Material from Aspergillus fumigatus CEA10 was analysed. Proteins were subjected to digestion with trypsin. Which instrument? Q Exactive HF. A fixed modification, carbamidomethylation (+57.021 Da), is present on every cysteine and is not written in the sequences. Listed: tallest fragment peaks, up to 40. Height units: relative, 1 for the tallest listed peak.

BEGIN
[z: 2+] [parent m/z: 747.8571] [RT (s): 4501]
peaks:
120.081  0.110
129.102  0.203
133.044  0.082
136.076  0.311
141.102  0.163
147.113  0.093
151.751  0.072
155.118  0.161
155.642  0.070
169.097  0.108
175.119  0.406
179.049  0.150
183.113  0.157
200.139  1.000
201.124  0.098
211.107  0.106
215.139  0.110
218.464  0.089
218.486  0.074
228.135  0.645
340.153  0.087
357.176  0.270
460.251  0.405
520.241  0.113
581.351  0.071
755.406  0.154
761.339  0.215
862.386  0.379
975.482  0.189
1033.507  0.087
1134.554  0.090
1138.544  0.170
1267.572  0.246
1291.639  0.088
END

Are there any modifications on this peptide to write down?
No.

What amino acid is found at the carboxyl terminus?
R = arginine.

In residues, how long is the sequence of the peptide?
It contains 13 residues.

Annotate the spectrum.
mz,ion
136.08,imm(Y)
175.12,y1
200.14,a2
211.11,b2-NH3
215.14,internal LT
228.14,b2
340.15,b3-NH3
357.18,b3
460.25,y4
520.24,b4
761.34,y7
862.39,y8
975.48,y9
1138.54,y10
1267.57,y11

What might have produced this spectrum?
* NIEYLTGEDGIDR (prob. 0.99)

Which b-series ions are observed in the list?
b2, b3 and b4.